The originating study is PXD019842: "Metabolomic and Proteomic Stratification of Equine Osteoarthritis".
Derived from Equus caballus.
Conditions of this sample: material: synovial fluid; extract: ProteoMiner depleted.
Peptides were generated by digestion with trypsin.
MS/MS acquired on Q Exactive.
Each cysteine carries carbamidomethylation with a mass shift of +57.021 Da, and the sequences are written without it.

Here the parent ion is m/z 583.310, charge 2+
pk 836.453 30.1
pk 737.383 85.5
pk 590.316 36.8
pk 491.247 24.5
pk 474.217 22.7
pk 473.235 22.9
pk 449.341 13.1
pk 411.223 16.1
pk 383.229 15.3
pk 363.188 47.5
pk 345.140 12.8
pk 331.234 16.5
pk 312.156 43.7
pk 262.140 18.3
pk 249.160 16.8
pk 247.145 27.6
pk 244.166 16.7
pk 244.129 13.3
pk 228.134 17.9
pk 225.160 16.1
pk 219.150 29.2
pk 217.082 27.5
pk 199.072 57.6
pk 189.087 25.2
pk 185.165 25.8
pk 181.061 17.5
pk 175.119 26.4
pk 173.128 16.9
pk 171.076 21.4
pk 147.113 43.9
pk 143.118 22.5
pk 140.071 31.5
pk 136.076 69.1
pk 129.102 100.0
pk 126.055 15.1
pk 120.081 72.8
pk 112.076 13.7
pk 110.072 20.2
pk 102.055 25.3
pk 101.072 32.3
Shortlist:
1) ESLVFVQTDK - confident
Chemical formula: C52H84N12O18; Matched intensity: 69%; Cleavages seen: 8 of 9; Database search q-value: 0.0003; Measured neutral mass: 1164.605 Da; Order taken from the database: E1-S2
Annotated peaks:
| m/z | ion |
|---|---|
| 147.113 | y1 |
| 262.140 | y2 |
| 363.188 | y3 |
| 491.247 | y4 |
| 590.316 | y5 |
| 737.383 | y6 |
| 836.453 | y7 |
| 217.082 | b2 |
| 129.102 | y1-H2O |
| 244.129 | y2-H2O |
| 473.235 | y4-H2O |
| 474.217 | y4-NH3 |
| 199.072 | b2-H2O |
| 312.156 | b3-H2O |
| 411.223 | b4-H2O |
| 102.055 | a1 |
| 189.087 | a2 |
| 219.150 | VF-CO internal |
| 228.134 | VQ internal |
| 247.145 | VF internal |
| 345.140 | QTD internal |
| 101.072 | immonium Q |
| 120.081 | immonium F |